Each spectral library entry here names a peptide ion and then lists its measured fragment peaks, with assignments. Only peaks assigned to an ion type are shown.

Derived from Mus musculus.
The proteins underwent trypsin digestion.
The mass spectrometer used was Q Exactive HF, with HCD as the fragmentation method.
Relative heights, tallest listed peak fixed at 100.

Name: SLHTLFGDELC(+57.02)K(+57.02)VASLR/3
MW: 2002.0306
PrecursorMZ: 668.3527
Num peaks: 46
110.072 100 Imm-H
120.081 32 Imm-F
133.043 14 Imm-C(cam)
158.093 5 y1-NH3
173.056 5 internal-GD
173.129 27 a2
175.119 31 y1
187.144 30 internal-TL-CO
215.139 15 internal-TL
221.104 7 internal-HT-H2O
239.114 27 internal-HT
245.077 6 internal-DE
251.150 6 internal-LH
271.177 5 y2-NH3
288.203 8 y2
302.099 7 internal-GDE
320.125 12 internal-FGD
320.172 30 b3-H2O
338.183 31 b3
346.155 6 internal-C(+57.02)K(+57.02)
375.236 25 y3
421.220 15 b4-H2O
439.231 19 b4
445.748 9 y7++
446.273 73 y4
502.291 5 y8++
534.304 13 b5-H2O
545.342 81 y5
552.315 6 b5
557.807 5 y9-H2O++
558.308 6 internal-LC(+57.02)K(+57.02)V
652.837 6 y11++
699.385 5 b6
726.371 9 y12++
726.873 11 y12++ isotope
730.459 45 y6
853.422 5 b8-H2O
871.433 7 b8
890.490 55 y7
982.465 6 b9-H2O
1000.476 8 b9
1003.574 17 y8
1132.617 8 y9
1304.665 18 y11
1451.734 8 y12
1452.737 9 y12 isotope
How sure: 90%

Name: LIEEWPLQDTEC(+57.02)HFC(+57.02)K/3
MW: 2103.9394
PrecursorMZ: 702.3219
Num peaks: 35
110.072 31 Imm-H
120.081 44 Imm-F
129.102 54 y1-H2O
130.087 13 y1-NH3
147.113 23 y1
159.092 90 Imm-W
183.149 42 internal-PL-CO
199.181 100 a2
211.144 21 internal-PL
213.087 11 internal-TE-H2O
215.139 21 internal-IE-CO
225.124 8 internal-IE-H2O
227.176 28 b2
231.098 13 internal-TE
241.082 14 internal-EE-H2O
242.150 10 internal-LQ
243.134 20 internal-IE
259.093 22 internal-EE
307.144 31 y2
339.203 9 internal-PLQ
356.218 9 b3
372.177 10 internal-IEE
454.212 12 y3
454.232 8 internal-PLQD
591.271 13 y4
751.301 12 y5
981.399 13 y7
1096.417 11 y8
1097.419 12 y8 isotope
1207.453 9 y9-NH3
1208.455 11 y9-NH3 isotope
1224.478 11 y9
1337.563 11 y10
1434.608 13 y11
1435.612 14 y11 isotope
How sure: 99%

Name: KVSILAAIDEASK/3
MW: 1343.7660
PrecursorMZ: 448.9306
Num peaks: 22
129.103 100 y1-H2O
130.087 40 y1-NH3
147.113 52 y1
200.176 18 a2
216.135 13 y2-H2O
234.145 62 y2
300.156 10 internal-AID
305.182 41 y3
316.114 19 internal-DEA
403.147 9 internal-DEAS
416.214 13 y4-H2O
428.288 35 b4
434.226 24 y4
513.378 11 a5
541.372 27 b5
549.252 78 y5
584.414 10 a6
612.409 26 b6
662.337 36 y6
683.445 13 b7
733.372 22 y7
804.412 10 y8
How sure: 99%